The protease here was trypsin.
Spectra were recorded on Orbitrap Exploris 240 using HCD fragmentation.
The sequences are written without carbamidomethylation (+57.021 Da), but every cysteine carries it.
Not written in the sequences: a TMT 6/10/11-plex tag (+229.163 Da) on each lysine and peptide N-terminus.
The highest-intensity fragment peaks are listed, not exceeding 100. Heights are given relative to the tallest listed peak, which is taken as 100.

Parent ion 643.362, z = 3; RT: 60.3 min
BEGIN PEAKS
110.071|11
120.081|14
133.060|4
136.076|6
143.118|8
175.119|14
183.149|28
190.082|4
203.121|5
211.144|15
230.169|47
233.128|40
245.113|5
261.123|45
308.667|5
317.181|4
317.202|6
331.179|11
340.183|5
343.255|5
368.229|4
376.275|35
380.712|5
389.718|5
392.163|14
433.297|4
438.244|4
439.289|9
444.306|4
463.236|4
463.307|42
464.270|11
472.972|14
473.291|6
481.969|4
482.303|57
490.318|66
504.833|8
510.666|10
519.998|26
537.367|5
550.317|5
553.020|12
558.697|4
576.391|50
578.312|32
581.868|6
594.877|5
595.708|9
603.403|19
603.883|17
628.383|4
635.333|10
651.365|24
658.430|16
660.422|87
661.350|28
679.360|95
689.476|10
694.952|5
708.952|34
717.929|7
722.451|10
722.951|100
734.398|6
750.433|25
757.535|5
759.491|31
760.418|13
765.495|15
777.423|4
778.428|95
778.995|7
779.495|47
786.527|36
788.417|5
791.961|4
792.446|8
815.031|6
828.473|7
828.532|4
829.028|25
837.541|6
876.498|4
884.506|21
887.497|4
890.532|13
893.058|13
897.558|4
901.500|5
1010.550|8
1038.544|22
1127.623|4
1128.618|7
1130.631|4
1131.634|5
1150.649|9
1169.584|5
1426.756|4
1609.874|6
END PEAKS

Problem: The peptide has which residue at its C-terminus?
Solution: Lysine, written K.

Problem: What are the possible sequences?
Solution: SFNTVPYMVGINK [99%]

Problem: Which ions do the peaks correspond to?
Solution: immonium F at 120.08, immonium Y at 136.08, cleaved tag at 230.17, b1 at 317.20, y1 at 376.28, PYM internal at 392.16, b2 at 464.27, y2-NH3 at 473.29, y2 at 490.32, a3 at 550.32, b3 at 578.31, y3 at 603.40, a4 at 651.37, y4 at 660.42, b4-H2O at 661.35, b4 at 679.36, a5 at 750.43, y5 at 759.49, b5-H2O at 760.42, b5 at 778.43, y6 at 890.53, a7 at 1010.55, b7 at 1038.54, y8 at 1150.65, b8 at 1169.58

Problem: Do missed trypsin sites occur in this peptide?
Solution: Zero.

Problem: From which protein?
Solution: Liver carboxylesterase 1 (Ces1, Q8VCC2), residues 339 to 351.